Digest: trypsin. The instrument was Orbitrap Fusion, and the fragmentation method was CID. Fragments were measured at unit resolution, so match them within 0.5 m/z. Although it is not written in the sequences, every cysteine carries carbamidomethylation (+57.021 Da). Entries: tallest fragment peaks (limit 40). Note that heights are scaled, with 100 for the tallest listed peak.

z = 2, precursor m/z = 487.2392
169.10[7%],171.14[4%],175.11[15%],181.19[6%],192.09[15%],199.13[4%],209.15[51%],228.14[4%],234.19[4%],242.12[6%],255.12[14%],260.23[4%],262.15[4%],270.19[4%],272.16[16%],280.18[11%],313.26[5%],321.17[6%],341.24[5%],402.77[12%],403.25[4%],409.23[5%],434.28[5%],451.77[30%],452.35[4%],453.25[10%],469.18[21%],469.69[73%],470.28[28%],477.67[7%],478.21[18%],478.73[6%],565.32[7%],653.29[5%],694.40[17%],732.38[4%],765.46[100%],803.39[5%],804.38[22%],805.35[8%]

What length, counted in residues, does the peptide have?
Its length is 9 residues.

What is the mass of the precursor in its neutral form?
Taking the proton mass 1.00728 off the m/z and then multiplying by 2 gives 972.464 Da.

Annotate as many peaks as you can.
a2 (181.19); b2-NH3 (192.09); b2 (209.15); y2 (234.19); b3-H2O (262.15); b3 (280.18); y3 (321.17); b4 (409.23); y4 (434.28); y8 2+ (451.77); p-H2O 2+ (478.21); y5 (565.32); b6 (653.29); y6 (694.40); y7 (765.46)

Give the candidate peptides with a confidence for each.
AHAEMLSSK - 0.99

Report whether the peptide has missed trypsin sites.
No site was missed.